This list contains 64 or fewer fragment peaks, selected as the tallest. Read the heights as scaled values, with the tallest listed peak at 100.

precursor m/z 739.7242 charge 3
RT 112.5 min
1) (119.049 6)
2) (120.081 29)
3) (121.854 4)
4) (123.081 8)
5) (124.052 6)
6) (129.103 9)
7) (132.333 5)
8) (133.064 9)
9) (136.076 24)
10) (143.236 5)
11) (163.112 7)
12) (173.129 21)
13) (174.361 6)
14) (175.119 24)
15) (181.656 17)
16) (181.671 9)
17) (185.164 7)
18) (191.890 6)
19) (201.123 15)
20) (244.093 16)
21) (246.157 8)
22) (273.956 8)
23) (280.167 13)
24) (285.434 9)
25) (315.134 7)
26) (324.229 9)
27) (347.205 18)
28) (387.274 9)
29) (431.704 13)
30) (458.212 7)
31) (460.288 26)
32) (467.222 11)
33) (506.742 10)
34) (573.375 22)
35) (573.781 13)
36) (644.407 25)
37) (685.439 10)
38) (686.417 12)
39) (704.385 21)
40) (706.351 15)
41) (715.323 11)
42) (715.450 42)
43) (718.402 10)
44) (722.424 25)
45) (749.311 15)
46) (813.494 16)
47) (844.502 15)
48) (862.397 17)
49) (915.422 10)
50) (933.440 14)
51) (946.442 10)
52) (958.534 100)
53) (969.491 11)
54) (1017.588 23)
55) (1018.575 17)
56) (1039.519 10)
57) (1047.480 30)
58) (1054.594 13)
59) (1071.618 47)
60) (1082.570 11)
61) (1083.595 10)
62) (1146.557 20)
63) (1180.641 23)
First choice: TVGM[Oxidation]TGADLANVINEAALLTAR
Confidence in the match: 99%
Mods: oxidation on M4
Chemical formula: C93H161N27O33S
Calculated mass: 2216.1471 Da
Mass error: +1.7 ppm
Explained intensity: 50%
Organism: Mycobacterium tuberculosis
Explained peaks:
ion	m/z
y1	175.119
y2	246.157
y3	347.205
y4	460.288
y5	573.375
y6	644.407
y7	715.450
y8	844.502
y9	958.534
y10	1071.618
b2	201.123
b8	749.311
b9	862.397
b10	933.440
b11	1047.480
b12	1146.557
y10-NH3	1054.594
b10-H2O	915.422
a2	173.129
internal NE	244.093

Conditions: The sample comes from Mycobacterium tuberculosis H37Rv. The study uses induction of the ribosome-stalling toxin VapC4 in Mycobacterium tuberculosis to find newly synthesized proteins and help annotate open reading frames. A vapC4 expression plasmid was induced (or not) with anhydrotetracycline in a parental strain and a vapBC4 deletion strain, and nascent proteins were labelled and enriched. The sample was digested using trypsin. The instrument used was Orbitrap Eclipse.